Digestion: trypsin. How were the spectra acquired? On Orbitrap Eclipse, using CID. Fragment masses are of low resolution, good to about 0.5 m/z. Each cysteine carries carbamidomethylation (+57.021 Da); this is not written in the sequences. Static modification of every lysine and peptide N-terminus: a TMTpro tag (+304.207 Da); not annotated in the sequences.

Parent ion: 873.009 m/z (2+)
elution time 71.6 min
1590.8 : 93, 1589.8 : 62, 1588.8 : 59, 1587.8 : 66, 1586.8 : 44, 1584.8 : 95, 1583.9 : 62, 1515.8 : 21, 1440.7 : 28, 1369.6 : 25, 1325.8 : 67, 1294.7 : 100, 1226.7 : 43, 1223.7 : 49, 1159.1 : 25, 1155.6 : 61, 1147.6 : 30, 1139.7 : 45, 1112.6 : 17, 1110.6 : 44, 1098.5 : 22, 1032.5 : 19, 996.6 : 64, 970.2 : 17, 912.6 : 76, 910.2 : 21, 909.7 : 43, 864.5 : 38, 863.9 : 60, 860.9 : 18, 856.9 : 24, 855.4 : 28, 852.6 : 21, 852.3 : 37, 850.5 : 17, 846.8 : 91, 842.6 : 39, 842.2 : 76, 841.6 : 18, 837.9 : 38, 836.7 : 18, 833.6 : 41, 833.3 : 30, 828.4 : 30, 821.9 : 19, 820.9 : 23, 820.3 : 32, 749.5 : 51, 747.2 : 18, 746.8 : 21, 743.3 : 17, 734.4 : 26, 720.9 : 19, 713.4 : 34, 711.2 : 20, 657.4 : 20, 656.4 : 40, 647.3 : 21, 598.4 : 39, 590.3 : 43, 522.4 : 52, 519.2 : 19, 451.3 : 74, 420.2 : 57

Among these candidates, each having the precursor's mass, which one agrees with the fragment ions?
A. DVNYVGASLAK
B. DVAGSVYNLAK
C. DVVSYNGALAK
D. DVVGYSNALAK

Choose B, DVAGSVYNLAK. The number of matched b and y ions is 11 for A, 18 for B, 9 for C and 10 for D.

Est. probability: 99%
Matched peaks: 420.2 b1+ | 451.3 y1+ | 519.2 b2+ | 522.4 y2+ | 590.3 b3+ | 647.3 b4+ | 734.4 b5+ | 749.5 y4+ | 833.6 b6+ | 863.9 parent-H2O++ | 912.6 y5+ | 996.6 b7+ | 1098.5 y7+ | 1110.6 b8+ | 1155.6 y8+ | 1223.7 b9+ | 1226.7 y9+ | 1294.7 b10+ | 1325.8 y10+